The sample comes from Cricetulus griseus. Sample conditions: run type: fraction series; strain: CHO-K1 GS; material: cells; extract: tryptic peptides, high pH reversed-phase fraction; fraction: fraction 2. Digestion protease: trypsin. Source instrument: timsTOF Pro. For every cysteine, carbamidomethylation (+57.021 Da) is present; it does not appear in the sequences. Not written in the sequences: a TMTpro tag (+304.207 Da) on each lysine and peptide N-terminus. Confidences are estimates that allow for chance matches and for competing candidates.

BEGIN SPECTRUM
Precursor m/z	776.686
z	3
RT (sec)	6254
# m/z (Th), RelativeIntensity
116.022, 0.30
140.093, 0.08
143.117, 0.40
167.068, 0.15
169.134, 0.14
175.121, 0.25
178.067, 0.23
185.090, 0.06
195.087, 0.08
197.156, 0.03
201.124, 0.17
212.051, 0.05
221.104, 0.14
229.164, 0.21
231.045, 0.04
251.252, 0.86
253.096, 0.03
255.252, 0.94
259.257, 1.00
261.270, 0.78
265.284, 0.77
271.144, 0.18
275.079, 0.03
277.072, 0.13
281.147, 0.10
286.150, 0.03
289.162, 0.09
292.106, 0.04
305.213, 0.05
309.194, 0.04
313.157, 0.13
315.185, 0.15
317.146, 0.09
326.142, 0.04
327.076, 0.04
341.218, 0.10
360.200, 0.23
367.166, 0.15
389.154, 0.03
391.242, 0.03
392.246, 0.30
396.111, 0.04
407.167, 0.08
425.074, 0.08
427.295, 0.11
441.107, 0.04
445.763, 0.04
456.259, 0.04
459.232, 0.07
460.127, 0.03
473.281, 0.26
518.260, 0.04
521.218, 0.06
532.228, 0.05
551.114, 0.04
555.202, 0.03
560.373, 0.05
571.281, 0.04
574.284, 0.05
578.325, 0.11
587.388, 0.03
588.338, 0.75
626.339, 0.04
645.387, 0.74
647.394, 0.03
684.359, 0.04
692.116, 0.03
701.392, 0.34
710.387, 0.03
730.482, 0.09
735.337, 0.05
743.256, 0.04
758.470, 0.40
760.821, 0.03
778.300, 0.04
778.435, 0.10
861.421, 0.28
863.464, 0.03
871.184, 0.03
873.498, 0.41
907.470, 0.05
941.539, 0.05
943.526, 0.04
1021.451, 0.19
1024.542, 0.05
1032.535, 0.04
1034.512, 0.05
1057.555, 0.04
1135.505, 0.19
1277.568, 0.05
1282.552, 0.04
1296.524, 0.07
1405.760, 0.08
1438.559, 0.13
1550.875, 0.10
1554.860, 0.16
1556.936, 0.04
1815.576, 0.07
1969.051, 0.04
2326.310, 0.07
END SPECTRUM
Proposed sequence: SPVGLDCCNCCLDLANR, probability 99%
Modified residues: only the fixed ones
Molecular formula: C86[13C]7H155N27[15N]2O32S4
Matched intensity: 26%
Bond coverage: 12 of 16
Stretches of unproven order: P2-G4, L12-D13
Annotation: 175.12 (y1) | 289.16 (y2) | 305.21 (intact tag) | 360.20 (y3) | 392.25 (b1) | 456.26 (y4-17) | 473.28 (y4) | 560.37 (a3) | 571.28 (y5-17) | 645.39 (b4) | 684.36 (y6-17) | 701.39 (y6) | 758.47 (b5) | 861.42 (y7) | 873.50 (b6) | 1021.45 (y8) | 1135.51 (y9)